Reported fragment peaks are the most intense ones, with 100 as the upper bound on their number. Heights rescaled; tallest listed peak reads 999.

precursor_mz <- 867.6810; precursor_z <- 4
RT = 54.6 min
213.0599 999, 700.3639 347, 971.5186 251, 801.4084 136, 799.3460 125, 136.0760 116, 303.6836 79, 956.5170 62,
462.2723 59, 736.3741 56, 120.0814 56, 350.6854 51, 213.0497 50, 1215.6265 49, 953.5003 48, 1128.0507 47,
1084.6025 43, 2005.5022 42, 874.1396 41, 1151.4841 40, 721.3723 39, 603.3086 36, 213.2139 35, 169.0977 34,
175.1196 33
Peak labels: 175.1196 y1, 603.3086 y5, 700.3639 y6, 350.6854 y6²⁺, 801.4084 y7, 971.5186 y9, 1084.6025 y10, 721.3723 b8, 1215.6265 b14, 953.5003 y9-H2O, 462.2723 int PPAPV
Peptide: GAMPPAPVPAGTPAPPGPATM[Oxidation]MPDGTLGLTPPTTER (prob. 0.30) / GAMPPAPVPAGTPAPPGPATMM[Oxidation]PDGTLGLTPPTTER (prob. 0.30)
The fragments leave the site open.

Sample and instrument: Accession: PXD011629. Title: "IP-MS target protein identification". Antibody cross-linked to CNBr-activated Sepharose 4B, pull-down from membrane or nuclear extracts; target band excised from Coomassie-stained SDS-PAGE, in-gel digested; LC-MS/MS on Q Exactive or LTQ Orbitrap Velos. The sample: material: SDS-PAGE gel band of immunoprecipitate; treatment: immunoprecipitation with monoclonal antibody; extract: antibody pull-down, in-gel digest. Enzyme: trypsin. These are HCD spectra.